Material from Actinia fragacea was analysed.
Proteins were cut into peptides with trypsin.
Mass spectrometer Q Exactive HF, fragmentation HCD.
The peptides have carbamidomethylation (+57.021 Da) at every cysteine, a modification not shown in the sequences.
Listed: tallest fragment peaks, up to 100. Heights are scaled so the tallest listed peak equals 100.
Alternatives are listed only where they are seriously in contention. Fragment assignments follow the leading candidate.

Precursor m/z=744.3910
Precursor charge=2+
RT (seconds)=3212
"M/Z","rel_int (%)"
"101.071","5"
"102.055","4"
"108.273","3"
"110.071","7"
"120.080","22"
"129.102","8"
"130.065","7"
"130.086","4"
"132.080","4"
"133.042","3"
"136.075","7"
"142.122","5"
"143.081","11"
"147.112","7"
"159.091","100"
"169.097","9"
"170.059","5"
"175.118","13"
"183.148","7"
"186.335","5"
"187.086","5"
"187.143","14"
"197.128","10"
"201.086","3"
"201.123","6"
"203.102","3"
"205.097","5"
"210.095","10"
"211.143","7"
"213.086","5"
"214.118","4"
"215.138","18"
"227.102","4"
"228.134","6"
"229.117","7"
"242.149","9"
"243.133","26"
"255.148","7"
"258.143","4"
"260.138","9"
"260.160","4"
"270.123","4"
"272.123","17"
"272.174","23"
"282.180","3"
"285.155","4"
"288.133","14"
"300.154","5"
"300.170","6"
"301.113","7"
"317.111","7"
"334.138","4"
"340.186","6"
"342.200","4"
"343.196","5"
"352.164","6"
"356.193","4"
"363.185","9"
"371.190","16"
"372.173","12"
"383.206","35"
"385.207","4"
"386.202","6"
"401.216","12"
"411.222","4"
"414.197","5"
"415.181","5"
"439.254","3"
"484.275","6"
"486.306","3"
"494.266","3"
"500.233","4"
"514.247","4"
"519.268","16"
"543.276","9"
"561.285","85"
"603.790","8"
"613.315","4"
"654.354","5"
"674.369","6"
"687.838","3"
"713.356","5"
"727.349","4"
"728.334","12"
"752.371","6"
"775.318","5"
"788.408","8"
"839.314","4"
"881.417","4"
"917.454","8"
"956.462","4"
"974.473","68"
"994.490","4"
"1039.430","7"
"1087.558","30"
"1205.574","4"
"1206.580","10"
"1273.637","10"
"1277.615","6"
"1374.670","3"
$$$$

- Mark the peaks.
  102.06 [imm. E] | 129.10 [y1-H2O] | 130.09 [y1-NH3] | 147.11 [y1] | 159.09 [imm. W] | 183.15 [internal-IP-CO] | 187.14 [a2] | 197.13 [b2-H2O] | 211.14 [internal-IP] | 215.14 [b2] | 228.13 [internal-NI] | 258.14 [y2-H2O] | 260.14 [internal-TW-CO] | 270.12 [internal-TW-H2O] | 272.17 [internal-WL-CO] | 288.13 [internal-TW] | 300.15 [internal-LGE] | 300.17 [internal-WL] | 301.11 [internal-GEN] | 363.19 [y3] | 383.21 [b3-H2O] | 401.22 [b3] | 414.20 [internal-LGEN] | 415.18 [internal-PTSE] | 543.28 [y5-H2O] | 561.29 [y5] | 674.37 [y6] | 788.41 [y7] | 917.45 [y8] | 956.46 [y9-H2O] | 974.47 [y9] | 1087.56 [y10] | 1273.64 [y11]

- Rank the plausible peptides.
  1. ITWLGENIPTSEK [99%]

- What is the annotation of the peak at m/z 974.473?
  The ion y9 gives the peak at m/z 974.473; it corresponds to the last 9 residues (GENIPTSEK), charge 1+.

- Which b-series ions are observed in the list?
  b2 and b3.

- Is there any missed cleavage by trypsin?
  The peptide contains none.

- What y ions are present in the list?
  y1, y3, y5, y6, y7, y8, y9, y10 and y11.